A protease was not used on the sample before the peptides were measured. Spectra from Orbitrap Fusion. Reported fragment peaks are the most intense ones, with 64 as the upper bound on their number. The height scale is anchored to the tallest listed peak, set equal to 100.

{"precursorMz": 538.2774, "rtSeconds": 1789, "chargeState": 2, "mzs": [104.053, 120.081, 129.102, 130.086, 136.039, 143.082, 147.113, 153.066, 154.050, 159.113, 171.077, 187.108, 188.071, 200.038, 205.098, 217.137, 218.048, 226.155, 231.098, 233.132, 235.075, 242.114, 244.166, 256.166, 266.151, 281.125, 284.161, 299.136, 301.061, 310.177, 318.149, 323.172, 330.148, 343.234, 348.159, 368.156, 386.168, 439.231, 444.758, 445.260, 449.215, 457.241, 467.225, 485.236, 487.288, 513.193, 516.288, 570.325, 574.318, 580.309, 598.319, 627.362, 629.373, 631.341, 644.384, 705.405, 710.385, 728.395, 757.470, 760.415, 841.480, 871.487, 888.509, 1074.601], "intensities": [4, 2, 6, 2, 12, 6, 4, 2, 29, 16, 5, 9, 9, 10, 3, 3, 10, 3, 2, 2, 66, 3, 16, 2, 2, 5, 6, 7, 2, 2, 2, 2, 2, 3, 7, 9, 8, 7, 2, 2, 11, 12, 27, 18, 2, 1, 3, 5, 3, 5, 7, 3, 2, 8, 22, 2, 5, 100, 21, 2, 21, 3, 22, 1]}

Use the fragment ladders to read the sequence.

Precursor m/z = 538.2774, charge = 2+, neutral mass = 1074.540 Da.

The y series goes from the C-terminus, and its starting value is water plus a proton (19.018):
y1 147.113: +128.095 = K
y2 244.166: +97.053 = P
y3 343.234: +99.068 = V
y5 487.288: +144.054 = maybe G + S; order not shown
y6 574.318: +87.030 = S
y7 631.341: +57.023 = G
y8 728.395: +97.054 = P
y9 841.480: +113.085 = L/I
From the last y ion to the intact peptide (MH+): 234.07 = maybe C + M, or M(+15.99) + S; order not shown

b series | from N-terminus | start H+ (1.007):
b2 235.075: +234.068 = maybe C + M, or M(+15.99) + S; order not shown
b3 348.159: +113.084 = L/I

The steps fix (234.068 Da)LPGS(144.054 Da)VPK, where a mass stands for residues that they leave open. Any L could be I.

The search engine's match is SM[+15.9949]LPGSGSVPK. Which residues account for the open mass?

Gap 234.068 -> SM[+15.9949] (234.067)
Gap 144.054 -> GS (144.053)
Its calculated mass is 1074.538 Da, and the precursor gives 1074.540.

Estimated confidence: 99%
Peak labels:
104.05,Imm-M
129.10,y1-H2O
130.09,y1-NH3
147.11,y1
171.08,b2-CH4SO
226.16,y2-H2O
235.08,b2
242.11,int PGS
244.17,y2
284.16,b3-CH4SO
299.14,int PGSG
330.15,b3-H2O
343.23,y3
348.16,b3
386.17,int PGSGS
485.24,int PGSGSV
487.29,y5
574.32,y6
631.34,y7
710.39,y8-H2O
728.40,y8
841.48,y9
Further peaks fit a co-eluting peptide: SVMLGGRNIK/2 at m/z 537.81, with b2 187.11, b3 318.15, y6 644.38, y7 757.47, y8 888.51